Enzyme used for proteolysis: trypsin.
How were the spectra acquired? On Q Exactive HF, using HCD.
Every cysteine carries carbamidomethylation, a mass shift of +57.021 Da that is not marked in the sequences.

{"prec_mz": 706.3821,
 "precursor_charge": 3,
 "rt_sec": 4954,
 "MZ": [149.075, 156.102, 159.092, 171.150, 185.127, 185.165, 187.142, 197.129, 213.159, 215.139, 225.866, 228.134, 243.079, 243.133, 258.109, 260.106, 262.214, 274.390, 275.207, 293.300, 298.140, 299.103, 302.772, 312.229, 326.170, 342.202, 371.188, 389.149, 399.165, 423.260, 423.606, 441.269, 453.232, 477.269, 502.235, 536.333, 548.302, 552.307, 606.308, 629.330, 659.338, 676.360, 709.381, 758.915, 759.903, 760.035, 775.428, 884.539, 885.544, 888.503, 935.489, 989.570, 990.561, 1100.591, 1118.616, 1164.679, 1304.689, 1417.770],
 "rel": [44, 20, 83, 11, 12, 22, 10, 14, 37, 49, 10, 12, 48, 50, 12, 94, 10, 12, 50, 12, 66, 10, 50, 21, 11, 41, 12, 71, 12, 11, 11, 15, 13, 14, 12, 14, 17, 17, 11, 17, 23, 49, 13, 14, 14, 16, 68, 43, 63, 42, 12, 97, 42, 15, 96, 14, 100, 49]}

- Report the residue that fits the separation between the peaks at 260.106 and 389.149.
  The spacing comes out at 129.043. That corresponds to glutamate (E), residue mass 129.043.

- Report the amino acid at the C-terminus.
  That is lysine (K).

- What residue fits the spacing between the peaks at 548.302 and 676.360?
  Gap: 128.058 | Match: glutamine (Q) | Residue mass: 128.059

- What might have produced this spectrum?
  {"MQEIVVLWETLVQASDKK": "99%"}

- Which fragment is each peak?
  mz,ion
159.09,immonium W
185.17,internal IV-CO
187.14,internal TL-CO
197.13,internal TL-H2O
213.16,internal IV
215.14,internal TL
228.13,internal VQ
243.08,b2-NH3+
243.13,internal EI
258.11,internal QE
260.11,b2+
275.21,y2+
312.23,internal IVV
342.20,internal EIV
389.15,b3+
441.27,internal EIVV
477.27,y4+
502.24,b4+
548.30,y5+
659.34,y6-NH3+
676.36,y6+
709.38,y12++
758.92,y13++
775.43,y7+
888.50,y8+
989.57,y9+
1100.59,y10-H2O+
1118.62,y10+
1304.69,y11+
1417.77,y12+

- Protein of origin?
  Spectrin alpha chain (alpha-Spec, P13395), residues 656 to 673.

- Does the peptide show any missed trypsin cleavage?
  1 found, after K17.

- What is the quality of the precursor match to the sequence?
  Computed m/z 706.3819, giving +0.3 ppm error.